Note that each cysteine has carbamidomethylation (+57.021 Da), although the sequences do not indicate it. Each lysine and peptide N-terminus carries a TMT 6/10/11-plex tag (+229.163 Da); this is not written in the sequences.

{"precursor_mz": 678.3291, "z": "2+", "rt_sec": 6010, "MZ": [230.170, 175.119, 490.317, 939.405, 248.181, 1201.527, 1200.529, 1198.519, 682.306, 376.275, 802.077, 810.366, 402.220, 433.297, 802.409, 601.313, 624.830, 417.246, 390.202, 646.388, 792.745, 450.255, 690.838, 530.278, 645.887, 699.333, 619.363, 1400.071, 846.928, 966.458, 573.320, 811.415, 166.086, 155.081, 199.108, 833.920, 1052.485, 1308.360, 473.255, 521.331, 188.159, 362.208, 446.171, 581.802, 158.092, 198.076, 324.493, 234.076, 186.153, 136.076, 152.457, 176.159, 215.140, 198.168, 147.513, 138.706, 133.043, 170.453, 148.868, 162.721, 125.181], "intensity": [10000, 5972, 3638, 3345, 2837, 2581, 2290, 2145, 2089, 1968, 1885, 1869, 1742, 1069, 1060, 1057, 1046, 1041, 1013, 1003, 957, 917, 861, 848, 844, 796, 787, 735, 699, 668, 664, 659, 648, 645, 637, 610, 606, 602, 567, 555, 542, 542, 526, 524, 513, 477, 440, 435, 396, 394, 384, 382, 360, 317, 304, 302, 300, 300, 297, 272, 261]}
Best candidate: CYEQELER, probability 0.98
PTMs: only the fixed ones; Elemental formula: C54[13C]4H91N14[15N]O20S; Monoisotopic mass: 1354.6390 Da; Cleavages seen: 6 of 7; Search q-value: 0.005; Protein: Oligophrenin-1 (OPHN1, O60890); Taxon: Homo sapiens; Precursor neutral mass: 1354.644 Da; Residues whose order the peaks leave open: Y2-E3
Identified fragments: 175.119 y1, 417.246 y3, 966.458 y7, 390.202 b1, 682.306 b3, 810.366 b4, 939.405 b5, 1052.485 b6, 158.092 y1-NH3, 362.208 a1, 133.043 Imm-C(cam), 136.076 Imm-Y, 230.170 intact tag

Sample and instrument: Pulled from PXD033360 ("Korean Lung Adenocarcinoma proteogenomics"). In terms of species, the sample is from Homo sapiens. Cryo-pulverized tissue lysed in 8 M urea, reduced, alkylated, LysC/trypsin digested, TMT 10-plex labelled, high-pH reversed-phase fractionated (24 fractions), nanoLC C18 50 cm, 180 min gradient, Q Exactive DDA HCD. The protease used was trypsin. Instrument: Q Exactive (fragmentation by HCD).